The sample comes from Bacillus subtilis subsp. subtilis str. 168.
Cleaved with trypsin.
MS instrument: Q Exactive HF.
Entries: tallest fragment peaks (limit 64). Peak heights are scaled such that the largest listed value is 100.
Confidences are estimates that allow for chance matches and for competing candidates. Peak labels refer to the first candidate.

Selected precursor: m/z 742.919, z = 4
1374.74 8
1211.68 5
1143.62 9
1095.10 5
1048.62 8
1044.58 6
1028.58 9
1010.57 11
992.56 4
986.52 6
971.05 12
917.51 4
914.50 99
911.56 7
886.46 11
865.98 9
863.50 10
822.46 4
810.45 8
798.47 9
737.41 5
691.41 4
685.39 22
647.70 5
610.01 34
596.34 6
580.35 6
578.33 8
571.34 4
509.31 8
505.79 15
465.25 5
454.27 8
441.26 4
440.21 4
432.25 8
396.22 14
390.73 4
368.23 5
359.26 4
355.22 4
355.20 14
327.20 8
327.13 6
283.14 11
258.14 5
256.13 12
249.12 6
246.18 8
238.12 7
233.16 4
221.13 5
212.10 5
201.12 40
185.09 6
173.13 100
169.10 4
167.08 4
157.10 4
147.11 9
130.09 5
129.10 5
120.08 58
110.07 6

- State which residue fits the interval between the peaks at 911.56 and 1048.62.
  Gap of 137.06 observed, consistent with residue mass 137.06 for histidine (H).

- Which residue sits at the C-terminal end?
  K, lysine.

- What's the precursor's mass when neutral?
  2967.647 Da, calculated as (m/z − 1.00728) × 4.

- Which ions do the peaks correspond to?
  y1 +K: 147.11
y2 +V: 246.18
y3 +I: 359.26
y6 +PND: 685.39
y7 +L: 798.47
y8 +L: 911.56
y9 +H: 1048.62
y10 +Y: 1211.68
y11 +Y: 1374.74
y12++ +V: 737.41
y14++ +AV: 822.46
y15++ +S: 865.98
y16++ +P: 914.50
y16+++: 610.01
y17++ +I: 971.05
y17+++: 647.70
y18++ +F: 1044.58
y19++ +T: 1095.10
b2 +SI: 201.12
b3 +G: 258.14
b7: 596.34
b11: 1028.58
y1-H2O: 129.10
y1-NH3: 130.09
y7-H2O++: 390.73
b6-H2O: 465.25
b7-H2O: 578.33
b8-H2O: 691.41
b10-H2O: 863.50
b11-H2O: 1010.57
a2: 173.13
internal PS-CO: 157.10
internal PS-H2O: 167.08
internal PA: 169.10
internal PS: 185.09
internal PN: 212.10
internal TF-CO: 221.13
internal PSA-H2O: 238.12
internal TF: 249.12
internal PSA: 256.13
internal GGPA: 283.14
internal PND: 327.13
internal PSAV: 355.20
internal LPND: 440.21
internal PSAVV: 454.27
immonium H: 110.07
immonium F: 120.08

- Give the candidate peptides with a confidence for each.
    SIGGPAILATFIPSAVVYYHLLPNDIVK [secure]

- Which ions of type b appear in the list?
  b2, b3, b7 and b11.

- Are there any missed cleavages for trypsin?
  No site was missed.

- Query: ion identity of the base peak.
  The m/z 173.13 peak is a2, meaning the first 2 residues (SI), charge 1+, minus CO.